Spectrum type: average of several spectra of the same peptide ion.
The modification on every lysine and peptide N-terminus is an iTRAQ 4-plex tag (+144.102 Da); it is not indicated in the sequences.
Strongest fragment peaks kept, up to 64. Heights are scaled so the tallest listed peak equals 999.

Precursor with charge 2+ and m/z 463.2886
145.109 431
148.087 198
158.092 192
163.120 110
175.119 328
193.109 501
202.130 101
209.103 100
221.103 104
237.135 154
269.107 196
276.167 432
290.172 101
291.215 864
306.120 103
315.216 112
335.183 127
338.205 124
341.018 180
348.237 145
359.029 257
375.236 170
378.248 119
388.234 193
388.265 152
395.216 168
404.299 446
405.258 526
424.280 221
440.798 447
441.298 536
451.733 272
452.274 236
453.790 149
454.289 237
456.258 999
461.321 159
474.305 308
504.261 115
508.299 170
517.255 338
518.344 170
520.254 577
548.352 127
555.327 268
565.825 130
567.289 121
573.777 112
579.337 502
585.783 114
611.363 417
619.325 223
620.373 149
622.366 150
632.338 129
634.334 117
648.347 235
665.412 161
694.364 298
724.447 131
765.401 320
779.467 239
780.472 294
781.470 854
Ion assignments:
145.109 tag ion
611.363 y5
175.119 y1
474.305 y4
454.289 precursor-H2O²⁺
452.274 b3
424.280 a3
158.092 y1-NH3
375.236 y3
724.447 y6
315.216 b2
202.130 b1
Leading candidate: GLHVSLR [confident]
Formula: C38[13C]3H72N13[15N]O10
Explained intensity: 17%
Bonds covered: 5 of 6

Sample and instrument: Source species: Plasmodium falciparum. Note that fragmentation was by HCD.